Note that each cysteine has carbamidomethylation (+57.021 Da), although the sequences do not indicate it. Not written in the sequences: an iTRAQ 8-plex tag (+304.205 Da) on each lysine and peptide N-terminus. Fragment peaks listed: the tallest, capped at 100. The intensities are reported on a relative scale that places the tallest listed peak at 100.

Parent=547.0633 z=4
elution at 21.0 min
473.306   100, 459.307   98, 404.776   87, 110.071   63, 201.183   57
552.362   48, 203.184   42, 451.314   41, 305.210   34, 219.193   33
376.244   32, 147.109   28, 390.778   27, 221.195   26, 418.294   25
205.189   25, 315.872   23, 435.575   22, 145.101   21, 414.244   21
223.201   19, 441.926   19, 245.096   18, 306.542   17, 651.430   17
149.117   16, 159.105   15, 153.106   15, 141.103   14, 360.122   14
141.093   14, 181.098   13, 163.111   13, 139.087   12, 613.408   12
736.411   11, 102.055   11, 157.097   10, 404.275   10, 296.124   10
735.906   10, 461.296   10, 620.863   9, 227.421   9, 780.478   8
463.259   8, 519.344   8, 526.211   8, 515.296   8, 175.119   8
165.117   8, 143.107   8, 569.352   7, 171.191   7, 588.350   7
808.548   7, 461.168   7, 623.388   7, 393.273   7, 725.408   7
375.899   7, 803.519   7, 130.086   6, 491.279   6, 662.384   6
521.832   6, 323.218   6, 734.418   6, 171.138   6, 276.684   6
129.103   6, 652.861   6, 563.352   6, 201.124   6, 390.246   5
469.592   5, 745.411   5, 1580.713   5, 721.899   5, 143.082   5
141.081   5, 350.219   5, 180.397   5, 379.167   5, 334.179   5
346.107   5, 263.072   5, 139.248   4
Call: AKHPM[Oxidation]DTEVTK
Confidence: firm
Modified residues: oxidation on M5
Chemical formula: C74[13C]21H161N24[15N]3O28S
Error: -4.6 ppm
Cleavages seen: 9 of 10
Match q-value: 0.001
Stretches of unproven order: M5-D6
Fragment matches: {"102.055": "immonium E", "110.071": "immonium H", "276.684": "y2 2+", "305.210": "whole tag", "315.872": "b3 3+", "360.122": "internal PM[Oxidation]D", "376.244": "b1", "404.776": "b2 2+", "435.575": "b6 3+", "451.314": "y1", "461.168": "internal PM[Oxidation]DT", "473.306": "b3 2+", "521.832": "b4 2+", "552.362": "y2", "651.430": "y3", "652.861": "b6 2+", "780.478": "y4", "808.548": "b2"}

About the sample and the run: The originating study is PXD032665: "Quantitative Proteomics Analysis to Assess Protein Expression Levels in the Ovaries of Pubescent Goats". Source species: Capra hircus. Experimental condition: strain: Anhui white goat; material: ovary; itraq mix: prepubertal and pubertal ovaries. The digest was prepared with trypsin. These spectra were measured on Q Exactive HF.